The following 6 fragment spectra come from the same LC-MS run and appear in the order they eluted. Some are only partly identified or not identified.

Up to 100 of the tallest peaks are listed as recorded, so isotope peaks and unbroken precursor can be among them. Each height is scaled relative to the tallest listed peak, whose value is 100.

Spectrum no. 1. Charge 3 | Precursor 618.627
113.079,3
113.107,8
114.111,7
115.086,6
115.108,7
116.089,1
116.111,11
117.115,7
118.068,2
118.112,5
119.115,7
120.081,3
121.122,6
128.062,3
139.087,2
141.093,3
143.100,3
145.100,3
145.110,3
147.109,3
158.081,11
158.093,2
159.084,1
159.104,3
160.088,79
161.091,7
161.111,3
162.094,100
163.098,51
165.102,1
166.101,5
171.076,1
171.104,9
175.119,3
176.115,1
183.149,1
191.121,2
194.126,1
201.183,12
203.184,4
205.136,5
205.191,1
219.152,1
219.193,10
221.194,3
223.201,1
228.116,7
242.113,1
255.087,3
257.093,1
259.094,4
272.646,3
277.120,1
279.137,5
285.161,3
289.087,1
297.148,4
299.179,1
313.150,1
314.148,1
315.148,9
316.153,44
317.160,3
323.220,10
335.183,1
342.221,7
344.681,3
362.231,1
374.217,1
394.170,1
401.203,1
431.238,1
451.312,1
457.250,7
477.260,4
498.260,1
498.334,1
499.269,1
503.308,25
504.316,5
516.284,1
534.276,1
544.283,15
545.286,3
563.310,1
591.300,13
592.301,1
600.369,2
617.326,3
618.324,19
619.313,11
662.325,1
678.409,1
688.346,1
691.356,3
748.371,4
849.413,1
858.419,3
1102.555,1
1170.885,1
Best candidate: [+304.2054]-GDGGPP[+15.9949]GM[+15.9949]TGFP[+15.9949]GAAGR (40%)
Assignments:
y1: 175.119
y4: 374.217
y5: 431.238
y6: 544.283
y6++: 272.646
y7: 691.356
y8: 748.371
y9: 849.413
b1: 362.231
b2: 477.260
b3: 534.276
b4: 591.300
b5: 688.346
b7: 858.419
y1-NH3: 158.093
a4: 563.310
tag reporter: 113.107
tag reporter: 114.111
tag reporter: 115.108
tag reporter: 116.111
tag reporter: 117.115
tag reporter: 118.112
tag reporter: 119.115
tag reporter: 121.122
y6 isotope: 545.286
b4 isotope: 592.301

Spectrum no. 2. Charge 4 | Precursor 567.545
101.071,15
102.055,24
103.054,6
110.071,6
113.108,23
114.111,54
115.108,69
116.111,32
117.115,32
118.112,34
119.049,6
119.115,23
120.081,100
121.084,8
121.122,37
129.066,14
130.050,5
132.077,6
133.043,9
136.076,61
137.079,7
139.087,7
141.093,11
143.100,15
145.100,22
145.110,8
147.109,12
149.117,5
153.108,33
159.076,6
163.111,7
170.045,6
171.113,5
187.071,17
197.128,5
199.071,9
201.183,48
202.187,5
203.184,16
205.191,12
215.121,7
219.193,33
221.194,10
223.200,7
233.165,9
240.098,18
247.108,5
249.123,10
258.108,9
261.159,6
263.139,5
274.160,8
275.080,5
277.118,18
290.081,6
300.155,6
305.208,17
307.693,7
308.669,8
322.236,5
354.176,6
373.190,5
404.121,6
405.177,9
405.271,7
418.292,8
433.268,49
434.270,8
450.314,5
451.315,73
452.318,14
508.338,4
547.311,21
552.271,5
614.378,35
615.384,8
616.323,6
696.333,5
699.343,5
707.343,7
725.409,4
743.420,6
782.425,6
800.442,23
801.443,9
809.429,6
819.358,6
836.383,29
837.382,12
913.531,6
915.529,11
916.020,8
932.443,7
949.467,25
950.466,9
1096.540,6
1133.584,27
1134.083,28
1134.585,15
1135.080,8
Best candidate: [+304.2054]-QNC[+57.0215]ELFEQLGEYK[+304.2054] isolated at M+1 (99%)
PTMs: an iTRAQ 8-plex tag on the N-terminus, carbamidomethylation on C3 and an iTRAQ 8-plex tag on K13 | Formula: C86[13C]14H156N24[15N]2O31S | Protein: Albumin (ALB, P02768)
Assignments:
y1: 451.315
y2: 614.378
y2++: 307.693
y3: 743.420
y4: 800.442
y5: 913.531
b1: 433.268
b2: 547.311
b3: 707.343
b4: 836.383
b5: 949.467
b6: 1096.540
y3-H2O: 725.409
y4-H2O: 782.425
b4-NH3: 819.358
b5-NH3: 932.443
a1: 405.271
precursor++: 1133.584
int. LGE: 300.155
int. NC[+57.0215]E: 404.121
int. FEQ: 405.177
immonium Q: 101.071
immonium E: 102.055
immonium C(cam): 133.043
immonium Y: 136.076
tag ion: 305.208
tag reporter: 113.108
tag reporter: 114.111
tag reporter: 115.108
tag reporter: 116.111
tag reporter: 117.115
tag reporter: 118.112
tag reporter: 119.115
tag reporter: 121.122
immonium Y isotope: 137.079
b1 isotope: 434.270
y1 isotope: 452.318
y2 isotope: 615.384
y4 isotope: 801.443
b4 isotope: 837.382
b5 isotope: 950.466
precursor++ isotope: 1134.083
precursor++ 2nd isotope: 1134.585
precursor++ 3rd isotope: 1135.080

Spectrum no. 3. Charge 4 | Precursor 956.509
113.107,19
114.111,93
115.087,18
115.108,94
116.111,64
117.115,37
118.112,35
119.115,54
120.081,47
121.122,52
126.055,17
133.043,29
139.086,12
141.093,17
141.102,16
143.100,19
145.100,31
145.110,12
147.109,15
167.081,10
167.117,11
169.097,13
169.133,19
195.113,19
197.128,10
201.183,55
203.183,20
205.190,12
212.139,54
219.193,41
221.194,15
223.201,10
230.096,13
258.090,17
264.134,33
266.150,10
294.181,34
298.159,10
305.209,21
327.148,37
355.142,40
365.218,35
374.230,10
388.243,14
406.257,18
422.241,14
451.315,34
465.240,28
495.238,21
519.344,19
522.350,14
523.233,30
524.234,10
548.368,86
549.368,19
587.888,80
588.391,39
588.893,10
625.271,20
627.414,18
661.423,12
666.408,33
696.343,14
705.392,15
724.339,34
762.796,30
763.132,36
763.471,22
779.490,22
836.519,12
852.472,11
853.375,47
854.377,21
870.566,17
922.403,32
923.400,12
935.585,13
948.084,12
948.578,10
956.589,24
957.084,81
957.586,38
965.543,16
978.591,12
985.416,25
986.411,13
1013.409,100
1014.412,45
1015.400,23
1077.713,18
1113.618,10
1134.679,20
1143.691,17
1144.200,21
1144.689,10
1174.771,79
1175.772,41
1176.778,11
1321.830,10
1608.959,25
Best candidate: [+304.2054]-C[+57.0215]C[+57.0215]VEC[+57.0215]PPC[+57.0215]PAPPVAGPSVFLFPPK[+304.2054]PK[+304.2054] isolated at M+2 (90%)
PTMs: an iTRAQ 8-plex tag on the N-terminus, carbamidomethylation on C1, carbamidomethylation on C2, carbamidomethylation on C5, carbamidomethylation on C8, an iTRAQ 8-plex tag on K24 and an iTRAQ 8-plex tag on K26 | Formula: C153[13C]21H274N41[15N]3O43S4 | Protein: Immunoglobulin heavy constant gamma 2 (IGHG2, P01859)
Assignments:
y1: 451.315
y2: 548.368
y4: 1077.713
y5: 1174.771
y5++: 587.888
y6: 1321.830
y6++: 661.423
y16++: 1143.691
y16+++: 762.796
b1: 465.240
b2: 625.271
b3: 724.339
b4: 853.375
b5: 1013.409
y16-H2O++: 1134.679
a3: 696.343
a5: 985.416
int. PAP: 266.150
int. PPV: 294.181
int. C[+57.0215]PP: 355.142
int. APPV: 365.218
int. PPC[+57.0215]PA: 523.233
int. PPK[+304.2054]: 627.414
immonium C(cam): 133.043
tag ion: 305.209
tag reporter: 113.107
tag reporter: 114.111
tag reporter: 115.108
tag reporter: 116.111
tag reporter: 117.115
tag reporter: 118.112
tag reporter: 119.115
tag reporter: 121.122
int. PPC[+57.0215]PA isotope: 524.234
y2 isotope: 549.368
y5++ isotope: 588.391
y5++ 2nd isotope: 588.893
y16+++ isotope: 763.132
y16+++ 2nd isotope: 763.471
b4 isotope: 854.377
a5 isotope: 986.411
b5 isotope: 1014.412
y16++ isotope: 1144.200
y5 isotope: 1175.772
y5 2nd isotope: 1176.778

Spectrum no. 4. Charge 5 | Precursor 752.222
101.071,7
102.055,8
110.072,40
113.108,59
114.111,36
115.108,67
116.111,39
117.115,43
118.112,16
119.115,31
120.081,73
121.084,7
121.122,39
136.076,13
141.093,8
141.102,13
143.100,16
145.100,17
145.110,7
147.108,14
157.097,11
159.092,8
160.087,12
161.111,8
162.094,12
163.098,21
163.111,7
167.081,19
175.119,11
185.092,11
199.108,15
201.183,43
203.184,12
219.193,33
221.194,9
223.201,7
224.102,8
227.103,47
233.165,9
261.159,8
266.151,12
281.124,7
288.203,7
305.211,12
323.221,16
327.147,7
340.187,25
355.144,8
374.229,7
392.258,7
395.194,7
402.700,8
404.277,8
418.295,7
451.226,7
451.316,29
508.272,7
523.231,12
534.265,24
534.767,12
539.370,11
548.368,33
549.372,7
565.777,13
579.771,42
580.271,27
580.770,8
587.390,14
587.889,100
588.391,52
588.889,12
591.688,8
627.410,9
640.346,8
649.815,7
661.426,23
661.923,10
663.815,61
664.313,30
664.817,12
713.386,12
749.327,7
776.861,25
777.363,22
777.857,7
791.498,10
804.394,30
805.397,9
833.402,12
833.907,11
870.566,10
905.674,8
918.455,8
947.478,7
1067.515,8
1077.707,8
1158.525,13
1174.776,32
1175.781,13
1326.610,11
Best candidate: [+304.2054]-THTC[+57.0215]PPC[+57.0215]PAPELLGGPSVFLFPPK[+304.2054]PK[+304.2054] (99%)
PTMs: an iTRAQ 8-plex tag on the N-terminus, carbamidomethylation on C4, carbamidomethylation on C7, an iTRAQ 8-plex tag on K24 and an iTRAQ 8-plex tag on K26 | Formula: C153[13C]21H274N41[15N]3O43S2
Assignments:
y1: 451.316
y2: 548.368
y4: 1077.707
y4++: 539.370
y5: 1174.776
y5++: 587.889
y5+++: 392.258
y6++: 661.426
y8++: 791.498
b4: 804.394
b4++: 402.700
b5++: 451.226
b7: 1158.525
b7++: 579.771
b9: 1326.610
b9++: 663.815
b11++: 776.861
b12++: 833.402
b14++: 918.455
int. PS-CO: 157.097
int. PS-H2O: 167.081
int. PS: 185.092
int. PE-CO: 199.108
int. PE: 227.103
int. FL-CO: 233.165
int. FL: 261.159
int. PAP: 266.151
int. PEL: 340.187
int. C[+57.0215]PP: 355.144
int. PAPE: 395.194
int. PAPEL: 508.272
int. PPC[+57.0215]PA: 523.231
int. PPK[+304.2054]: 627.410
immonium E: 102.055
immonium H: 110.072
tag ion: 305.211
tag reporter: 113.108
tag reporter: 114.111
tag reporter: 115.108
tag reporter: 116.111
tag reporter: 117.115
tag reporter: 118.112
tag reporter: 119.115
tag reporter: 121.122
y2 isotope: 549.372
b7++ isotope: 580.271
b7++ 2nd isotope: 580.770
y5++ isotope: 588.391
y5++ 2nd isotope: 588.889
y6++ isotope: 661.923
b9++ isotope: 664.313
b9++ 2nd isotope: 664.817
b11++ isotope: 777.363
b4 isotope: 805.397
b12++ isotope: 833.907
y5 isotope: 1175.781

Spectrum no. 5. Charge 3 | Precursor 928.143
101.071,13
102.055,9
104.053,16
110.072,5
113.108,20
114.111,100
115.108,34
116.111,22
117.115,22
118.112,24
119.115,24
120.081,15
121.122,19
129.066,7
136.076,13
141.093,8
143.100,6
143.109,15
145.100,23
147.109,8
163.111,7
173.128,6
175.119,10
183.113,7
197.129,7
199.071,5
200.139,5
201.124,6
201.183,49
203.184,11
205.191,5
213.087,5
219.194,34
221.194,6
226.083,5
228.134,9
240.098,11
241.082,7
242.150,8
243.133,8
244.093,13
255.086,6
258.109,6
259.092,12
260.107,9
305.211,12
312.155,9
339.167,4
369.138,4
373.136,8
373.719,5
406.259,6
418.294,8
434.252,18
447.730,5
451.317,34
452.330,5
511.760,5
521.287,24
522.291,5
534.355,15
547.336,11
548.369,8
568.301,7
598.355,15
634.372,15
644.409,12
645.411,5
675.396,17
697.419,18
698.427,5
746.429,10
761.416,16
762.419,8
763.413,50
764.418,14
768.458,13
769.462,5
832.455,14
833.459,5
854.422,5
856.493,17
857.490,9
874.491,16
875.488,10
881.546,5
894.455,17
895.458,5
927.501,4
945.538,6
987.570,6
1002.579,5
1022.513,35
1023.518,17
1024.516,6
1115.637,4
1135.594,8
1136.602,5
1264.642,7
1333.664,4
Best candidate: [+304.2054]-TDLEMQIESLNEELAYM[+15.9949]K[+304.2054] isolated at M+1 (98%)
PTMs: an iTRAQ 8-plex tag on the N-terminus, oxidation on M17 and an iTRAQ 8-plex tag on K18 | Formula: C106[13C]14H197N27[15N]2O41S2
Assignments:
y1: 451.317
y2: 598.355
y3: 761.416
y4: 832.455
y5: 945.538
b1: 406.259
b2: 521.287
b3: 634.372
b4: 763.413
b5: 894.455
b6: 1022.513
b7: 1135.594
b8: 1264.642
y2-CH4SO: 534.355
y3-CH4SO: 697.419
y4-CH4SO: 768.458
y5-CH4SO: 881.546
b9-H2O: 1333.664
int. NEE: 373.136
immonium Q: 101.071
immonium E: 102.055
immonium M: 104.053
immonium Y: 136.076
tag ion: 305.211
tag reporter: 113.108
tag reporter: 114.111
tag reporter: 115.108
tag reporter: 116.111
tag reporter: 117.115
tag reporter: 118.112
tag reporter: 119.115
tag reporter: 121.122
b2 isotope: 522.291
y3-CH4SO isotope: 698.427
y3 isotope: 762.419
b4 isotope: 764.418
y4-CH4SO isotope: 769.462
y4 isotope: 833.459
b5 isotope: 895.458
b6 isotope: 1023.518
b6 2nd isotope: 1024.516
b7 isotope: 1136.602

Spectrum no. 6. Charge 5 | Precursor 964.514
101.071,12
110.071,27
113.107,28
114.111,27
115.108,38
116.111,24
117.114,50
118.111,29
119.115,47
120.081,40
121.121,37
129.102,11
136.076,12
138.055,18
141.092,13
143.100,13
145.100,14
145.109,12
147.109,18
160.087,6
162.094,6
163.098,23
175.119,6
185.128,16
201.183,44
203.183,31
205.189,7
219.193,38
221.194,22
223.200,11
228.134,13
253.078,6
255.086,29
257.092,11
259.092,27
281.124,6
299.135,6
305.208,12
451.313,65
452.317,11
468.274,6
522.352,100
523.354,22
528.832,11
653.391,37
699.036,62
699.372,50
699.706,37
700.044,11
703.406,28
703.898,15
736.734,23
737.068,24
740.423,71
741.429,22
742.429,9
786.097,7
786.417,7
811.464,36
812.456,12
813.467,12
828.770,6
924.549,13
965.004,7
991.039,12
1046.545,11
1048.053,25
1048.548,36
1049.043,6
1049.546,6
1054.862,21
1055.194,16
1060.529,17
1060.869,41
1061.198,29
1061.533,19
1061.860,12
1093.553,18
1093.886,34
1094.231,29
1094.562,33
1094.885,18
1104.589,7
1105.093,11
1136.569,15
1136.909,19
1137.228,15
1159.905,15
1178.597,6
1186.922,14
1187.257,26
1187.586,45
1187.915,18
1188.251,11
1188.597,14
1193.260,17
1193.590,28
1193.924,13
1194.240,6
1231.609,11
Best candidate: [+304.2054]-YGVK[+304.2054]PHDIFEANDLFENTNHTQVQSTLLALASMAK[+304.2054] isolated at M+3 (35%) or [+304.2054]-YGVK[+304.2054]PHDIFEANDLFENTN[+0.9840]HTQVQSTLLALASMAK[+304.2054] isolated at M+2 (25%) or [+304.2054]-YGVK[+304.2054]PHDIFEANDLFEN[+0.9840]TNHTQVQSTLLALASMAK[+304.2054] isolated at M+2 (20%) or [+304.2054]-YGVK[+304.2054]PHDIFEAN[+0.9840]DLFENTNHTQVQSTLLALASMAK[+304.2054] isolated at M+2 (10%)
Either deamidation, or the instrument picked a heavier isotope.
Protein: Calponin-1 (CNN1, P51911)
Assignments (first sequence):
y1: 451.313
y2: 522.352
y3: 653.391
y4: 740.423
y5: 811.464
y6: 924.549
b1: 468.274
b4++: 528.832
b7++: 703.406
b13++: 1048.053
b13+++: 699.036
b14++: 1104.589
b14+++: 736.734
b16+++: 828.770
b22+++: 1060.529
b23+++: 1093.553
int. LA: 185.128
int. QV: 228.134
immonium Q: 101.071
immonium H: 110.071
immonium Y: 136.076
tag ion: 305.208
tag reporter: 113.107
tag reporter: 114.111
tag reporter: 115.108
tag reporter: 116.111
tag reporter: 117.114
tag reporter: 118.111
tag reporter: 119.115
tag reporter: 121.121
y1 isotope: 452.317
y2 isotope: 523.354
b13+++ isotope: 699.372
b13+++ 2nd isotope: 699.706
b13+++ 3rd isotope: 700.044
b14+++ isotope: 737.068
y4 isotope: 741.429
y4 2nd isotope: 742.429
b13++ isotope: 1048.548
b13++ 2nd isotope: 1049.043
b13++ 3rd isotope: 1049.546
b22+++ isotope: 1060.869
b22+++ 2nd isotope: 1061.198
b22+++ 3rd isotope: 1061.533
b23+++ isotope: 1093.886
b14++ isotope: 1105.093

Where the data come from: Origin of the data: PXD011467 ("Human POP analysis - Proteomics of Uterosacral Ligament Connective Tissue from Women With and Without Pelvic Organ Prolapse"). This sample is of Homo sapiens origin. Recorded for this sample: material: uterosacral ligament connective tissue. The enzyme used for digestion was trypsin. Instrument: Q Exactive.